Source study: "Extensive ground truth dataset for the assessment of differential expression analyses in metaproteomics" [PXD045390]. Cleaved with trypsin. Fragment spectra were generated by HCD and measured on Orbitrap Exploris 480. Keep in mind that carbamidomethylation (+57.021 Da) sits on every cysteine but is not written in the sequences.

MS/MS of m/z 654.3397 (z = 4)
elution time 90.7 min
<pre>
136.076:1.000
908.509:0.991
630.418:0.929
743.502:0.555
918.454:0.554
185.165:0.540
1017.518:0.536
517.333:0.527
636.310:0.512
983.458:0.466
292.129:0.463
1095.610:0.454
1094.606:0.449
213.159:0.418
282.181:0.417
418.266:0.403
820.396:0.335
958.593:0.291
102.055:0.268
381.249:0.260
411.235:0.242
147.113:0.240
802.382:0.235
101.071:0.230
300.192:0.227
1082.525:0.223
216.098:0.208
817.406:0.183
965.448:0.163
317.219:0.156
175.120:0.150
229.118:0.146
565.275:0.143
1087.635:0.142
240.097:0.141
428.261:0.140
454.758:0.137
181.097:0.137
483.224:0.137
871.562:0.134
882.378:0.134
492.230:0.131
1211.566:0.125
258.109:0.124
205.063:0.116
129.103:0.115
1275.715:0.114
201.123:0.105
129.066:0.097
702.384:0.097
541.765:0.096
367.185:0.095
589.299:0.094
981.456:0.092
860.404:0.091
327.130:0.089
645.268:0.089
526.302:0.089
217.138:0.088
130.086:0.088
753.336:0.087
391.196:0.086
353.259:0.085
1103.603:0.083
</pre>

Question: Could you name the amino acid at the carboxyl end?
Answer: The residue is lysine (K).

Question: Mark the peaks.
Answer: y1 at 147.113, y3 at 317.219, y4 at 418.266, y5 at 517.333, y6 at 630.418, y7 at 743.502, y8 at 871.562, y9 at 958.593, y10 at 1087.635, y12 at 1275.715, y13(2+) at 702.384, b5 at 565.275, b6 at 636.310, b7(2+) at 367.185, b8 at 820.396, b9 at 983.458, b9(2+) at 492.230, b10 at 1082.525, b10(2+) at 541.765, b11 at 1211.566, y1-H2O at 129.103, y1-NH3 at 130.086, y3-NH3 at 300.192, y4-NH3(2+) at 201.123, b8-H2O at 802.382, b9-H2O at 965.448, b9-H2O(2+) at 483.224, internal-LV-CO at 185.165, internal-LV at 213.159, internal-QS at 216.098, internal-VE at 229.118, internal-EQ-H2O at 240.097, internal-EQ at 258.109, imm Q at 101.071, imm E at 102.055, imm Y at 136.076

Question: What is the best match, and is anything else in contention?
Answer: AIHQDAPSYVEQSTESQILVTGIK (confidence 99%)

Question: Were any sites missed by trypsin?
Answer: No site was missed.

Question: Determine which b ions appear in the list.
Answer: b5, b6, b7, b8, b9, b10 and b11.